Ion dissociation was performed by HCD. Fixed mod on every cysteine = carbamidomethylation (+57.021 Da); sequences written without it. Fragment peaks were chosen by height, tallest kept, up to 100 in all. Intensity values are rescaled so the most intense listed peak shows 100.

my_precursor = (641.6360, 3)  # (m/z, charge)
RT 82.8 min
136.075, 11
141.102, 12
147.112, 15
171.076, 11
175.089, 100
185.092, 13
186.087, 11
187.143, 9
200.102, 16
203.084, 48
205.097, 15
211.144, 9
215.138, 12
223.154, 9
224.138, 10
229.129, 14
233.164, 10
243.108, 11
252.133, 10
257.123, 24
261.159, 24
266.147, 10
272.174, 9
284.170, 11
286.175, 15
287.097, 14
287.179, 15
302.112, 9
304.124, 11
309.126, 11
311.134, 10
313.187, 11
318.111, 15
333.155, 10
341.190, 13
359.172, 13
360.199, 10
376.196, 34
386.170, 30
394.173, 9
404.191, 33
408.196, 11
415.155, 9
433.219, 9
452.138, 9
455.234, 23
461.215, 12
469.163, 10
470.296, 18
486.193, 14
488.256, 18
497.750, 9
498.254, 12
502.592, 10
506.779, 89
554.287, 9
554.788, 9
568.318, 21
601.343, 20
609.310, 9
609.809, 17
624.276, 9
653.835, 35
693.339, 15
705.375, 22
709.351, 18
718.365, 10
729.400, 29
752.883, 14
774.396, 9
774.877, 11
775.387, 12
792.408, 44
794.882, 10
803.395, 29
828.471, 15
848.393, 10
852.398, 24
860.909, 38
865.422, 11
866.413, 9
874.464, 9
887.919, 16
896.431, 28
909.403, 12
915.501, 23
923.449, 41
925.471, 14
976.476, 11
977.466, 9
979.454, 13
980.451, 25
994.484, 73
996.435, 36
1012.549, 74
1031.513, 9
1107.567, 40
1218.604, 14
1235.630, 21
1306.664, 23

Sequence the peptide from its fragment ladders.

The precursor ion at m/z 641.6360 carries charge 3+, so its neutral mass is 1921.886 Da.

For the y series, read from the C-terminus and start from water plus a proton (19.018):
y1 147.112: +128.094 = K
y2 284.170: +137.058 = H
y3 341.190: +57.020 = G
y4 455.234: +114.044 = N
y5 568.318: +113.084 = L/I
y6 705.375: +137.057 = H
y7 792.408: +87.033 = S
y8 923.449: +131.041 = M
y9 994.484: +71.035 = A
y10 1107.567: +113.083 = L/I
y11 1235.630: +128.063 = Q
y12 1306.664: +71.034 = A
Last y ion to whole peptide (MH+): 616.23 = residues left unassigned

The b ions, taken from the N-terminus, build up from a proton (1.007):
b2 203.084: +202.077 = a gap, perhaps A + M, or D + S, or T + T
b3 318.111: +115.027 = D

b 318.111 plus y 1306.664 differs from the neutral mass plus two protons by 299.13 = residues left unassigned

Reading, N- to C-terminus: (202.077 Da)D(299.13 Da)AQLAMSHLNGHK (unresolved stretches are given as masses). Read L as L or I.

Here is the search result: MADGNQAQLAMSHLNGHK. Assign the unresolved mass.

MA weighs 202.078, for the gap of 202.077.
GNQ weighs 299.123, for the gap of 299.13.
The peptide's calculated mass is 1921.889 Da.

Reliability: secure, 99%
Marked peaks: y1+ at 147.112, a2+ at 175.089, int(QA) at 200.102, b2+ at 203.084, int(NQ) at 243.108, y2+ at 284.170, int(DGN) at 287.097, int(AQL) at 313.187, b3+ at 318.111, y3+ at 341.190, int(DGNQ) at 415.155, y4+ at 455.234, y9++ at 497.750, y10++ at 554.287, y10++ isotope at 554.788, y5+ at 568.318, y11-H2O++ at 609.310, y11-NH3++ at 609.809, y12++ at 653.835, y6+ at 705.375, y13-NH3++ at 709.351, y7-H2O+ at 774.396, y7-NH3+ at 775.387, y7+ at 792.408, y15-NH3++ at 794.882, y15++ at 803.395, y16-NH3++ at 852.398, y16++ at 860.909, y17-NH3++ at 887.919, y17++ at 896.431, y8+ at 923.449, y9-H2O+ at 976.476, y9-NH3+ at 977.466, y9+ at 994.484, y10+ at 1107.567, y11-NH3+ at 1218.604, y11+ at 1235.630, y12+ at 1306.664